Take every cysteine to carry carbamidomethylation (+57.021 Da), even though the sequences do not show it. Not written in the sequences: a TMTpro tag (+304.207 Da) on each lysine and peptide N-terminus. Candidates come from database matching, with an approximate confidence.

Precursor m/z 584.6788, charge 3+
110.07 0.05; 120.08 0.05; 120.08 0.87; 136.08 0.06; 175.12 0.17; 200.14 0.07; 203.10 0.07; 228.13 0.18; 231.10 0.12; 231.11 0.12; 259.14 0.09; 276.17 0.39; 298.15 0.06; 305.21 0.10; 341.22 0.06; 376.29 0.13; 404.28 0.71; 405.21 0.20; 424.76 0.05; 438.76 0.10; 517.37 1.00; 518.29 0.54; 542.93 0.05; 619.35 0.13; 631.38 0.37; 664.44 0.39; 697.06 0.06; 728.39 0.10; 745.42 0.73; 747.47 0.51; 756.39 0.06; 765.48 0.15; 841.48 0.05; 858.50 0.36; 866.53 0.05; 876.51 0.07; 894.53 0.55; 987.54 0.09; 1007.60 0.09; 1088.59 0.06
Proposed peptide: VIFTELNLLETR
How sure: secure, 99%
Modified residues: only the fixed ones
Molecular formula: C74[13C]7H135N17[15N]2O23
Monoisotopic mass: 1751.0154 Da
Bonds covered: 11 of 11
Protein: Alpha-2-HS-glycoprotein (AHSG, A0A9F2WAQ5)
Protein positions: 73-84
Neutral mass: 1751.015 Da
Order not fixed by the main ion series: none
Fragment annotation:
120.08  immonium F
175.12  y_1
200.14  internal LN-CO
203.10  internal TE-CO
228.13  internal LN
231.10  internal TE
259.14  y_2-NH3
276.17  y_2
305.21  intact tag
341.22  internal LNL
376.29  a_1
404.28  b_1
405.21  y_3
517.37  b_2
518.29  y_4
631.38  y_5
664.44  b_3
728.39  y_6-NH3
745.42  y_6
747.47  b_4-H2O
765.48  b_4
841.48  y_7-NH3
858.50  y_7
866.53  a_5
876.51  b_5-H2O
894.53  b_5
987.54  y_8
1007.60  b_6
1088.59  y_9

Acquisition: Sample source (organism): Python bivittatus. Sample details: material: heart ventricle tissue; mixed: pooled feeding timepoints (TMT multiplex). Digest: trypsin. Tandem mass spectra were obtained on Q Exactive HF-X. Where isotope peaks gave a fragment's charge, it was converted to its singly charged m/z.